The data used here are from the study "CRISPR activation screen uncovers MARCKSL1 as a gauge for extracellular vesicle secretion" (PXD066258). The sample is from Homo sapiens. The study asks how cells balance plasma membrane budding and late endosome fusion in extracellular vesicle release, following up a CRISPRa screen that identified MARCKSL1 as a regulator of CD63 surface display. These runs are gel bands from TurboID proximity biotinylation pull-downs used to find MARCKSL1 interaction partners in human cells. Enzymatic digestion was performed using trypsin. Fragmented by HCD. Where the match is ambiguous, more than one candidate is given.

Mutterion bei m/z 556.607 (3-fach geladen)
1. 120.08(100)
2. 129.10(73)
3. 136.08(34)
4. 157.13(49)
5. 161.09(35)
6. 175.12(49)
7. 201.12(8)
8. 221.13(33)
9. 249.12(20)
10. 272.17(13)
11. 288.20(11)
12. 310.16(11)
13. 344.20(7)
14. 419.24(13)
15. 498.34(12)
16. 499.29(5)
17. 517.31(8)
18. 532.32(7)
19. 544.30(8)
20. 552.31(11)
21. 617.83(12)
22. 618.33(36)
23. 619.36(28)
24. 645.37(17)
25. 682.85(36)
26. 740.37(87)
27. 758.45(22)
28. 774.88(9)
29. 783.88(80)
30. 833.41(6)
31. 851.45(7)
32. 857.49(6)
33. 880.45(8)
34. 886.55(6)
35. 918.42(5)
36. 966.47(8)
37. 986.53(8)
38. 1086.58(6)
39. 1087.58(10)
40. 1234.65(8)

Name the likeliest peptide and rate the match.
TSDELRDTMSLMIR
Certainty: 0.99
Other contenders: none close

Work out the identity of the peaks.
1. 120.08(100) none
2. 129.10(73) none
3. 136.08(34) none
4. 157.13(49) none
5. 161.09(35) a2+
6. 175.12(49) y1+
7. 201.12(8) internal-SL
8. 221.13(33) none
9. 249.12(20) none
10. 272.17(13) none
11. 288.20(11) y2+
12. 310.16(11) none
13. 344.20(7) none
14. 419.24(13) y3+
15. 498.34(12) none
16. 499.29(5) none
17. 517.31(8) none
18. 532.32(7) y4+
19. 544.30(8) none
20. 552.31(11) none
21. 617.83(12) none
22. 618.33(36) y10++
23. 619.36(28) y5+
24. 645.37(17) none
25. 682.85(36) y11++
26. 740.37(87) y12++
27. 758.45(22) none
28. 774.88(9) y13-H2O++
29. 783.88(80) y13++
30. 833.41(6) none
31. 851.45(7) y7+
32. 857.49(6) none
33. 880.45(8) none
34. 886.55(6) none
35. 918.42(5) b8+
36. 966.47(8) y8+
37. 986.53(8) none
38. 1086.58(6) none
39. 1087.58(10) none
40. 1234.65(8) none